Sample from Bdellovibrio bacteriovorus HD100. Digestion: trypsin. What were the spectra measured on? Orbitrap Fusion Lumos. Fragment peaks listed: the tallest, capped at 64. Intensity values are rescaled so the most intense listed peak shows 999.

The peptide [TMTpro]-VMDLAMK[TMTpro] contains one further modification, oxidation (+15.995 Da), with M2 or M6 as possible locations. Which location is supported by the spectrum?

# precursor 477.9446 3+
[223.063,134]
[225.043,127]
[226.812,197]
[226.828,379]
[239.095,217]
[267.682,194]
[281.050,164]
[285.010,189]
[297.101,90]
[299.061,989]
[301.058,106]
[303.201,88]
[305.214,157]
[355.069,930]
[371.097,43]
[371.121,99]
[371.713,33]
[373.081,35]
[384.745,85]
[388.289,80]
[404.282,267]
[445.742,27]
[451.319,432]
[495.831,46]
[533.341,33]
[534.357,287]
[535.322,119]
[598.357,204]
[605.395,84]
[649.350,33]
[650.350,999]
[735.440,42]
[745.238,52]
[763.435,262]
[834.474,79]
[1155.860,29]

The modification lies on M6, hence [TMTpro]-VMDLAM[Oxidation]K[TMTpro]. ion(s): y2 at 598.357, b3 at 650.350 and b4 at 763.435 | fits: M6 | does not fit: M2.

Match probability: 99%
Peak assignments: b3 (650.350), y1 (451.319), y2-64 (534.357), b1 (404.282), b4 (763.435), y2 (598.357), cleaved tag (305.214), b2 (535.322), y3-64 (605.395), b5 (834.474), a4 (735.440)